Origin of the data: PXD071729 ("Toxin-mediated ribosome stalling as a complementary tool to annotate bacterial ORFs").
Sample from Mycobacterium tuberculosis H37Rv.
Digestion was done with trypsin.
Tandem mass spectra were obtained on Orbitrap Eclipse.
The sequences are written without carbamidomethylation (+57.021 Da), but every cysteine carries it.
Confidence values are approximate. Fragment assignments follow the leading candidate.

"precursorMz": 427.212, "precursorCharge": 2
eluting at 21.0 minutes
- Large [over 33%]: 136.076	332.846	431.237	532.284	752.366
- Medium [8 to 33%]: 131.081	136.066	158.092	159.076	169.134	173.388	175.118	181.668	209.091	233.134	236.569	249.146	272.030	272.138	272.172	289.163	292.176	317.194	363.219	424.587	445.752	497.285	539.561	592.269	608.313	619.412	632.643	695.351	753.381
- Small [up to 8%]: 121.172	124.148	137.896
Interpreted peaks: 175.118 y1 +R | 317.194 y3 +AA | 431.237 y4 +N | 532.284 y5 +T | 695.351 y6 +Y | 752.366 y7 +G | 159.076 b2 +TG | 158.092 y1-NH3 | 131.081 a2 | 136.076 imm. Y
Likeliest peptide: TGYTNAAR
Estimated confidence: 99%
Elemental formula: C35H56N12O13 | Bond coverage: 6 of 7 | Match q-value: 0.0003 | Protein match: D-alanyl-D-alanine carboxypeptidase DacB2 (dacB2, I6Y204) | Precursor neutral mass: 852.409 Da | Order not fixed by the main ion series: none